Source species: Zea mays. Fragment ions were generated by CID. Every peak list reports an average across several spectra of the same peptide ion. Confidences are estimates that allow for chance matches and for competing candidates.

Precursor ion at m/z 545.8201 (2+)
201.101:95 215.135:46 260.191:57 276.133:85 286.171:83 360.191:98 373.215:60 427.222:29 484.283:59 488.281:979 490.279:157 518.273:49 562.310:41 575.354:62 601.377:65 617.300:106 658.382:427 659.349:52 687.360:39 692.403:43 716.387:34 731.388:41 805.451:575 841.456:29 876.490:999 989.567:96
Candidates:
1) TLAFGIPMIK | high
PTMs: none
Chemical formula: C52H87N11O12S
Theoretical neutral mass: 1089.6256 Da
Backbone bonds with an ion: 6 of 9
Order not shown by the fragments: G5-I6, P7-M8, I9-K10
Explained peaks:
  215.135 b2
  260.191 y2
  276.133 int(AFG)
  286.171 b3
  373.215 y3-18
  488.281 y4
  658.382 y6
  805.451 y7
  876.490 y8
  989.567 y9